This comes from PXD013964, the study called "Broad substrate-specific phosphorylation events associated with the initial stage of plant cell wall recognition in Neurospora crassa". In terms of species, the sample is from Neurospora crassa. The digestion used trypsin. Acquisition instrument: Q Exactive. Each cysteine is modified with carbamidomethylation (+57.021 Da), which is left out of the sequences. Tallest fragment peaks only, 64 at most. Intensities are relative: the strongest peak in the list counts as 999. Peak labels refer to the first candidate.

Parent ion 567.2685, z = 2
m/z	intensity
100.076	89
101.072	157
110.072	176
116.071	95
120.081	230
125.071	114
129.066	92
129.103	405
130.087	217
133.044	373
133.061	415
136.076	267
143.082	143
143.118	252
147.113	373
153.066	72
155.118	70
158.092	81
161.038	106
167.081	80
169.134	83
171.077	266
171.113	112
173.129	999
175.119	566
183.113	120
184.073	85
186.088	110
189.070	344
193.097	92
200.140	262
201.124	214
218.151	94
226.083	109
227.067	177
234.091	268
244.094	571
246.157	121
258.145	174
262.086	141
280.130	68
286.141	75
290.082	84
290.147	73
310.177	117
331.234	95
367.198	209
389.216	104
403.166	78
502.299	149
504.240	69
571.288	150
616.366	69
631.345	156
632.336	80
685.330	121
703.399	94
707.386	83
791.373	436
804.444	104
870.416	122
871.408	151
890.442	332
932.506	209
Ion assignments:
y1 +R	175.119
y2 +D	290.147
y3 +V	389.216
y4 +L	502.299
y5 +E	631.345
y6 +C	791.373
y7 +V	890.442
b2 +DQ	244.094
y1-NH3	158.092
b2-H2O	226.083
b2-NH3	227.067
int CEL	403.166
immonium Q	101.072
immonium C(cam)	133.044
Top hit: DQVCELVDR
How sure: 0.99
Could also be: none
Formula: C45H76N14O18S
Calculated monoisotopic mass: 1132.5183 Da
Precursor mass error: +3.7 ppm
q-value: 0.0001
Protein's organism: Neurospora crassa
Observed mass: 1132.522 Da
Residues whose order the peaks leave open: D1-Q2